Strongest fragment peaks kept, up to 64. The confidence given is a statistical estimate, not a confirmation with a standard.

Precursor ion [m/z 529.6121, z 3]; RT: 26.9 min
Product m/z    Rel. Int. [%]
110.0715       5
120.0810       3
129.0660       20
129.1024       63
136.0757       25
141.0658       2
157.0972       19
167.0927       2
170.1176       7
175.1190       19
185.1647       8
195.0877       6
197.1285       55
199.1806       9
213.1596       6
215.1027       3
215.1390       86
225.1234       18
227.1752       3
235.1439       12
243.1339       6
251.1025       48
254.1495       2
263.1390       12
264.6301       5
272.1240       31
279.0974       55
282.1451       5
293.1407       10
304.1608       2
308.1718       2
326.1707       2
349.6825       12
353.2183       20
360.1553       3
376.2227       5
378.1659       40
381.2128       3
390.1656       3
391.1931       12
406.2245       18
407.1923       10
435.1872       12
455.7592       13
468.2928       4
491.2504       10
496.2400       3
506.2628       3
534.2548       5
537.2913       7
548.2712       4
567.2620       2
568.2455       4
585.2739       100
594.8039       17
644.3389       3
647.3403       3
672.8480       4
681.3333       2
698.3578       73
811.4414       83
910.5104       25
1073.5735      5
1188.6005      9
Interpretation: ELGVDYVIIGHSER
ID confidence: 0.70
Runners-up: EIGVDYVLIGHSER (confidence 0.30)
I/L variants: identical fragment masses.
Neutral mass: 1585.814 Da
Ions assigned for the leading candidate: 175.1190 is y1; 304.1608 is y2; 391.1931 is y3; 264.6301 is y4^2; 585.2739 is y5; 293.1407 is y5^2; 698.3578 is y6; 349.6825 is y6^2; 811.4414 is y7; 406.2245 is y7^2; 910.5104 is y8; 455.7592 is y8^2; 1073.5735 is y9; 537.2913 is y9^2; 1188.6005 is y10; 594.8039 is y10^2; 644.3389 is y11^2; 672.8480 is y12^2; 243.1339 is b2; 567.2620 is y5-H2O; 568.2455 is y5-NH3; 681.3333 is y6-NH3; 225.1234 is b2-H2O; 282.1451 is b3-H2O; 381.2128 is b4-H2O; 496.2400 is b5-H2O; 215.1390 is a2; 129.1024 is GV-CO internal; 157.0972 is GV internal; 167.0927 is GH-CO internal; 185.1647 is VI-CO internal; 195.0877 is GH internal; 199.1806 is II-CO internal; 213.1596 is VI internal; 215.1027 is VD internal; 227.1752 is II internal; 235.1439 is YV-CO internal; 251.1025 is DY-CO internal; 263.1390 is YV internal; 272.1240 is GVD internal; 279.0974 is DY internal; 308.1718 is IGH internal; 376.2227 is YVI internal; 378.1659 is VDY internal; 435.1872 is GVDY internal; 491.2504 is DYVI internal; 110.0715 is imm. H; 136.0757 is imm. Y

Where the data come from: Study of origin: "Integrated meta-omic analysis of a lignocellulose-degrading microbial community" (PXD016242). Conditions of this sample: organism: SEM1b microbial consortium (Ruminiclostridium thermocellum, Coprothermobacter proteolyticus, Methanothermobacter thermautotrophicus and others); material: cells from culture; medium: spruce cellulose medium; time: 13 h. Digestion enzyme: trypsin. Spectra were recorded on Q Exactive using HCD fragmentation.